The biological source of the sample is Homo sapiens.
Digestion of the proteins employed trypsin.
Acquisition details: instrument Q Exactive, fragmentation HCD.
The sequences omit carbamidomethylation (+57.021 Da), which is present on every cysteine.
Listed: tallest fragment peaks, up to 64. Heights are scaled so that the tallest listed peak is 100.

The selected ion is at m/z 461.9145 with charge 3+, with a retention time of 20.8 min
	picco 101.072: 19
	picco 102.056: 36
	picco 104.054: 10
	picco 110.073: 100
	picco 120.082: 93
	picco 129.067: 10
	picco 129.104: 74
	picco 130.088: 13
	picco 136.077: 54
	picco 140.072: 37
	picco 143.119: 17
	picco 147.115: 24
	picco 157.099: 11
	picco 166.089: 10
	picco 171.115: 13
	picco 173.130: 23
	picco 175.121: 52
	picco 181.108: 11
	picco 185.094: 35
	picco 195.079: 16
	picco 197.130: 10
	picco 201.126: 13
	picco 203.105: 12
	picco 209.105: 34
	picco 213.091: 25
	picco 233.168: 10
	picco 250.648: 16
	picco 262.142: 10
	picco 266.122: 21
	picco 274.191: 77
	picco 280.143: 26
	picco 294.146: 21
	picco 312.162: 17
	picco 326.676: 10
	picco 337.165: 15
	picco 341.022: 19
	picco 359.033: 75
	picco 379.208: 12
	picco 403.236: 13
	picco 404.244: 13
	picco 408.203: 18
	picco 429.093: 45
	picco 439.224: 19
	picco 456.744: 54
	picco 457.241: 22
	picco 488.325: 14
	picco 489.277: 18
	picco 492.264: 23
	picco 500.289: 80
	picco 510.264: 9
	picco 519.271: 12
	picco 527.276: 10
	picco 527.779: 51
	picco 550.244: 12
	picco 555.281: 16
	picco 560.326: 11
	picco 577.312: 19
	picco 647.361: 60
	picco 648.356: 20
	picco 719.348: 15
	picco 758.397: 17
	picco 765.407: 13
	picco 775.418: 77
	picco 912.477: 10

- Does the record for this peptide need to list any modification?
  No modification to report.

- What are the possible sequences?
  ETVAAHQFPEVR
Probability: 0.90

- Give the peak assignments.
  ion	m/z
y(1)	175.121
y(2)	274.191
y(3)	403.236
y(4)	500.289
y(4)++	250.648
y(5)	647.361
y(6)	775.418
y(7)	912.477
y(7)++	456.744
y(8)++	492.264
y(9)++	527.779
y(10)++	577.312
y(6)-NH3	758.397
y(6)-H2O++	379.208
y(9)-NH3++	519.271
b(2)-H2O	213.091
b(3)-H2O	312.162
b(7)-H2O	719.348
a(1)	102.056
a(2)	203.105
internal-VA-CO	143.119
internal-VA	171.115
internal-TV-CO	173.130
internal-TV	201.126
internal-AH	209.105
internal-AAH	280.143
internal-AHQ	337.165
internal-AAHQ	408.203
Q immonium	101.072
H immonium	110.073
F immonium	120.082

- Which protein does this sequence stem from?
  BOS complex subunit NCLN (NCLN, Q969V3), residues 342 to 353.

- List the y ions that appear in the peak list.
  y1, y2, y3, y4, y5, y6, y7, y8, y9 and y10.

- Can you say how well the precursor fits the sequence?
  The calculated value is m/z 461.9054, and the resulting error is +19.8 ppm.